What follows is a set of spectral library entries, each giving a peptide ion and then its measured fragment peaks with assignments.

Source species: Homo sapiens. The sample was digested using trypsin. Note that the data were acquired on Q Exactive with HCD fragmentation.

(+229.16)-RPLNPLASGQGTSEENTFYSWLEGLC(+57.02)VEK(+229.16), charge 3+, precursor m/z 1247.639
(159.092,187) (immonium W)
(230.171,493) (intact tag)
(344.250,293)
(376.277,753) (y1)
(386.272,457) (b1)
(505.319,711) (y2)
(604.387,444) (y3)
(693.427,143) (b4-NH3)
(710.452,506) (b4)
(764.419,823) (y4)
(819.445,195) (b14^2)
(877.502,216) (y5)
(883.962,264) (b15^2)
(892.599,193) (a6)
(920.591,137) (b6)
(934.525,999) (y6)
(940.990,390) (b16^2)
(941.490,500) (b16^2 isotope)
(963.630,143) (a7)
(969.508,142)
(970.007,276)
(977.514,148)
(978.018,285)
(982.505,233) (b17-H2O^2)
(983.009,312) (b17-H2O^2 isotope)
(991.512,248) (b17^2)
(991.626,233) (b7)
(1051.052,195)
(1063.568,822) (y7)
(1065.044,172) (b18^2)
(1065.553,352) (b18^2 isotope)
(1078.655,142) (b8)
(1146.574,184) (b19^2)
(1176.658,444) (y8)
(1181.591,205) (b20-NH3^2)
(1362.732,172) (y9)
(1363.736,173) (y9 isotope)
(1449.764,262) (y10)
(1613.835,153)
(2823.784,225)
Est. probability: 0.99

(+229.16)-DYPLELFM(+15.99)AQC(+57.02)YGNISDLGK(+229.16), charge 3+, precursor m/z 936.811
(120.081,226) (immonium F)
(136.076,78) (immonium Y)
(155.081,100)
(230.170,505) (intact tag)
(248.181,119)
(266.113,77)
(274.155,107)
(303.160,77)
(345.197,378) (b1)
(376.276,280) (y1)
(433.297,520) (y2)
(480.266,142) (a2)
(508.261,466) (b2)
(546.382,627) (y3)
(604.331,210)
(605.314,82) (b3)
(617.340,657)
(631.341,75)
(639.851,633)
(661.409,248) (y4)
(681.371,89)
(681.868,96)
(690.399,110) (a4)
(695.367,383)
(718.399,287) (b4)
(729.875,77)
(748.441,558) (y5)
(761.385,115)
(819.443,115) (a5)
(847.440,999) (b5)
(861.523,168) (y6)
(932.530,76) (a6)
(960.524,538) (b6)
(975.566,89) (y7)
(1032.587,201) (y8)
(1107.592,173) (b7)
(1124.627,154)
(1195.650,115) (y9)
(1355.687,148) (y10)
(2864.974,74)
Est. probability: 0.90

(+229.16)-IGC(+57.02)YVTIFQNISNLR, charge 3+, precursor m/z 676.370
(120.081,404) (immonium F)
(136.076,525) (immonium Y)
(175.119,250) (y1)
(183.113,104)
(187.144,101)
(200.140,59)
(230.171,231) (intact tag)
(276.135,178) (int FQ)
(288.203,93) (y2)
(343.254,184) (b1)
(376.276,63)
(390.177,119) (int FQN)
(400.276,136) (b2)
(417.302,122)
(453.243,114)
(462.247,139)
(469.298,187)
(489.277,328) (y4)
(532.312,195) (a3)
(560.307,999) (b3)
(602.363,162) (y5)
(695.376,383) (a4)
(716.407,412) (y6)
(723.371,974) (b4)
(727.448,139)
(744.447,62)
(794.443,147) (a5)
(815.482,118)
(822.438,336) (b5)
(827.438,181) (y7-NH3)
(844.466,273) (y7)
(879.465,120)
(895.494,57) (a6)
(905.475,599) (b6-H2O)
(923.489,474) (b6)
(974.505,63) (y8-NH3)
(991.531,455) (y8)
(1036.570,116) (b7)
(1104.624,141) (y9)
(1205.666,115) (y10)
Est. probability: 0.99

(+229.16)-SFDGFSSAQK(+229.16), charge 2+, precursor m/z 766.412
(173.150,50)
(176.159,51)
(188.159,67)
(230.170,999) (intact tag)
(289.207,50) (a1)
(315.259,188)
(317.202,86) (b1)
(343.254,266)
(376.276,523) (y1)
(414.292,164)
(491.303,103)
(504.334,83) (y2)
(515.337,63)
(572.360,75)
(575.371,59) (y3)
(579.298,317) (b3)
(636.318,56) (b4)
(647.392,166)
(662.404,57) (y4)
(672.426,65)
(700.420,173)
(718.429,169)
(749.436,68) (y5)
(755.389,67) (a5)
(783.386,50) (b5)
(813.504,107)
(831.511,80)
(870.417,50) (b6)
(884.541,77)
(941.564,77)
(953.525,179) (y7)
(1016.594,74)
(1117.641,51)
(1118.640,52)
(1155.652,67)
(1188.679,70)
(1373.822,62)
(1374.668,126)
(1376.822,99)
(1377.679,87)
Est. probability: 0.99

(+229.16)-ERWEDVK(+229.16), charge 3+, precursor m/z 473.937
(120.081,54)
(136.076,99)
(158.092,59)
(159.092,266) (immonium W)
(175.119,124)
(176.159,60)
(183.112,60)
(188.159,73)
(199.181,213)
(200.139,105)
(230.170,999) (intact tag)
(244.162,56)
(248.181,319)
(258.160,120) (b2^2)
(293.184,165)
(319.217,77)
(328.689,88)
(331.217,55) (a1)
(359.213,134) (b1)
(376.276,879) (y1)
(401.723,111)
(415.721,146) (b4^2)
(437.243,132)
(470.291,90)
(491.302,128)
(498.287,257) (b2-NH3)
(523.317,62)
(531.773,118)
(590.370,331) (y3)
(595.821,87)
(600.316,77)
(631.341,109)
(631.839,365)
(656.365,75)
(684.366,131) (b3-NH3)
(701.403,64) (y4-H2O)
(719.414,183) (y4)
(928.437,174) (b5-NH3)
(945.460,97) (b5)
(1105.544,80)
Est. probability: 0.99

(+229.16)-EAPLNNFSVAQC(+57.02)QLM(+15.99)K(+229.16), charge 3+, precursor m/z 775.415
(120.081,231) (immonium F)
(176.160,76)
(200.104,63) (int AQ)
(230.171,999) (intact tag)
(264.156,103)
(289.097,100) (int QC(+57.02))
(313.244,69)
(315.261,85)
(331.141,66)
(342.271,66)
(343.255,93)
(359.214,114) (b1)
(376.277,302) (y1)
(386.261,82)
(430.252,526) (b2)
(430.287,84)
(434.742,166)
(459.315,177) (y2-CH4SO)
(489.362,67)
(508.275,96)
(525.761,77)
(527.304,103) (b3)
(534.770,79)
(572.399,132) (y3-CH4SO)
(612.394,75) (a4)
(640.389,312) (b4)
(700.460,77) (y4-CH4SO)
(742.448,92)
(743.452,136)
(754.434,355) (b5)
(860.490,122) (y5-CH4SO)
(868.476,332) (b6)
(1015.543,65) (b7)
(1059.590,77) (y7-CH4SO)
(1060.594,118)
(1084.567,116) (b8-H2O)
(1102.572,98) (b8)
(1206.699,104)
(1390.831,71)
(1391.819,161)
Est. probability: 0.90